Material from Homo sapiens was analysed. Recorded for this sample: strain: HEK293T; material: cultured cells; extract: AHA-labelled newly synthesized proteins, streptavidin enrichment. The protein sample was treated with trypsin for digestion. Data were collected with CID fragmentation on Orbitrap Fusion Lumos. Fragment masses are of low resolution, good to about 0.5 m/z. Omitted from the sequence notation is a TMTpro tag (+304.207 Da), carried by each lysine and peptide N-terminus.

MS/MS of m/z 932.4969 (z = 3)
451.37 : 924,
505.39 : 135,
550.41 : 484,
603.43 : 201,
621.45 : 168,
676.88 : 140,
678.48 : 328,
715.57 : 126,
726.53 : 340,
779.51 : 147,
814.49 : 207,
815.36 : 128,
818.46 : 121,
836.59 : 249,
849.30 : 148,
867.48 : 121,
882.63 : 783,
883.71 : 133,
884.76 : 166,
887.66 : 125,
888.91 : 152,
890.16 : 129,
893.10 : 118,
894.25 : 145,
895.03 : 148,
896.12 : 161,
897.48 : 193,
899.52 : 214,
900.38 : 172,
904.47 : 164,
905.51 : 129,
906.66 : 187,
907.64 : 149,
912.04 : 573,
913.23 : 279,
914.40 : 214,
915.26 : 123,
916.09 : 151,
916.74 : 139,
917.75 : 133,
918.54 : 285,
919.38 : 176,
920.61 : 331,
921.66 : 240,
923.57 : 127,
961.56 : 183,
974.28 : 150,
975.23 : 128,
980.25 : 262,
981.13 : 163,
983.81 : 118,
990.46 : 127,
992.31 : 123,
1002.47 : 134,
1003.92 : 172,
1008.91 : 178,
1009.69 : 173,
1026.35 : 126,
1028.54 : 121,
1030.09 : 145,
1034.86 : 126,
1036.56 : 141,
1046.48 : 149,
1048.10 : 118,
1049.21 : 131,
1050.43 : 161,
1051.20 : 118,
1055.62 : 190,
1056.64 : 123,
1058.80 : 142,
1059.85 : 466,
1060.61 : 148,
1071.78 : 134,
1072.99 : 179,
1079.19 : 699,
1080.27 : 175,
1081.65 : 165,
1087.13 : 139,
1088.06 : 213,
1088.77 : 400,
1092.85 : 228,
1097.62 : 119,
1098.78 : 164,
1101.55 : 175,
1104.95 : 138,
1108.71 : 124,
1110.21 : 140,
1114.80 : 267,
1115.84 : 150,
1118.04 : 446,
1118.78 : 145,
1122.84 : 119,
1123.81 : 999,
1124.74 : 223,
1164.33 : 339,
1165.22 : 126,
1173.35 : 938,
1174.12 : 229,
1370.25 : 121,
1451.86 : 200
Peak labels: y1 = 451.37, y2 = 550.41, y3 = 621.45, y4 = 678.48, y5 = 779.51, y6 = 836.59, y7 = 983.81, y8 = 1098.78, y17^2+ = 1097.62, b2 = 505.39, b4 = 715.57, b5 = 814.49, b6 = 961.56, b10 = 1451.86, b10^2+ = 726.53, b16^2+ = 1059.85, b17^2+ = 1088.06, b18^2+ = 1123.81, b19^2+ = 1173.35, b17-18^2+ = 1079.19, b19-18^2+ = 1164.33, b5 M+1 = 815.36
Top candidate: SLPIVFDEFVDMDFGTGAVK (prob. 99%)
Bonds covered: 14 of 19 | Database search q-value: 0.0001